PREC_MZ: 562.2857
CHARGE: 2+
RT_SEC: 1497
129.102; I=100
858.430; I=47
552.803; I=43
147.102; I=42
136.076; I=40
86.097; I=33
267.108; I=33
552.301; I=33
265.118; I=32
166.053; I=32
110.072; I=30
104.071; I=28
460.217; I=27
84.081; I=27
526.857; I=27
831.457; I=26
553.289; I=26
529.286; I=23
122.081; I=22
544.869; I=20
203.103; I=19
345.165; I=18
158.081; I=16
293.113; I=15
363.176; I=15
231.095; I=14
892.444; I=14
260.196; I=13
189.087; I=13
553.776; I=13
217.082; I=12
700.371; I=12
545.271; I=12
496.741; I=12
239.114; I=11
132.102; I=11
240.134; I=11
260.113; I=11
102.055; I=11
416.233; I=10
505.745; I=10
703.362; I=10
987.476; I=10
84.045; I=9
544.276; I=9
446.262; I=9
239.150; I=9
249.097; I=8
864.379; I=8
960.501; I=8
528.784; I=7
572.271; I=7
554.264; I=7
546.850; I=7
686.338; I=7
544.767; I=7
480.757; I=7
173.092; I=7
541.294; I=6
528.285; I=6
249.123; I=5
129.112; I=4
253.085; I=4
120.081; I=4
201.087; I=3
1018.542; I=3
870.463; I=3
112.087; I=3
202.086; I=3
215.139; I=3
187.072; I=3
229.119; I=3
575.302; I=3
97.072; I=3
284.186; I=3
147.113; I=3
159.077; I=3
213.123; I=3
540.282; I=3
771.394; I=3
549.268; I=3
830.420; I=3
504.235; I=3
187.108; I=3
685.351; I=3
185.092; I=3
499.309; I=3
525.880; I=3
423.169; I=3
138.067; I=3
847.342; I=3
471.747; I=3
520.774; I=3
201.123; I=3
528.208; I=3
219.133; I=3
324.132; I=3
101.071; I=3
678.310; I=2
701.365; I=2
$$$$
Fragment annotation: 132.102 is y1, 260.196 is y2, 446.262 is y4, 575.302 is y5, 703.362 is y6, 831.457 is y7, 416.233 is y7^2, 960.501 is y8, 480.757 is y8^2, 293.113 is b2, 549.268 is b4, 678.310 is b5, 864.379 is b7, 496.741 is b8^2, 685.351 is y6-18, 686.338 is y6-17, 471.747 is y8-18^2, 847.342 is b7-17, 265.118 is a2, 553.289 is parent-18^2, 553.776 is parent-17^2, 84.045 is immonium E-18, 84.081 is immonium K-17, 86.097 is immonium L/I, 101.071 is immonium Q, 102.055 is immonium E, 136.076 is immonium Y
Best match: YEKQEGEKL
Match probability: 99%
Mods: none; Monoisotopic mass: 1122.5557 Da; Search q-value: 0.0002; Protein's organism: Homo sapiens; Stretches of unproven order: G6-E7

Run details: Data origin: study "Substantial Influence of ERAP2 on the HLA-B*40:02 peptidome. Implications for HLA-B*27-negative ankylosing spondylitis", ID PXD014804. Source species: Homo sapiens. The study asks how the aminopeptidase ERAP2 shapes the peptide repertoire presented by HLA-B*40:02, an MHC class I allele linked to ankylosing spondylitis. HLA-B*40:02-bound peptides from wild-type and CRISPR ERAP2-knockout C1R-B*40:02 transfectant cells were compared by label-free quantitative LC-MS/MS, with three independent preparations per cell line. Sample details: strain: HMy2.C1R transfected with HLA-B*40:02; material: B lymphoblastoid cells; extract: HLA class I-bound peptides (W6/32 immunoaffinity, acid elution). The peptides were not produced by a protease digestion step. Spectra were acquired by HCD fragmentation; the instrument was Q Exactive.